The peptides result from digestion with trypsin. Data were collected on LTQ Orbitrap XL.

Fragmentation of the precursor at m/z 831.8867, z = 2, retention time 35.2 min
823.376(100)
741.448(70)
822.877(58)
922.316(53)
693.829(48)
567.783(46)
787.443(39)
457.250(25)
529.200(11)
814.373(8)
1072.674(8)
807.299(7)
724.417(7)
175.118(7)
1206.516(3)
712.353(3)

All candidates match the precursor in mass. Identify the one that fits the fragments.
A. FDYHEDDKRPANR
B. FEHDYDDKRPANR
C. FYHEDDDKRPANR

FEHDYDDKRPANR, candidate B.

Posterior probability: 0.99
Assignments: y1 at 175.118 | y4 at 457.250 | b4 at 529.200 | y9 2+ at 567.783 | y11 2+ at 693.829 | y6-NH3 at 724.417 | y6 at 741.448 | b6 at 807.299 | prec-H2O 2+ at 822.877 | prec-NH3 2+ at 823.376 | b7 at 922.316 | b9 at 1206.516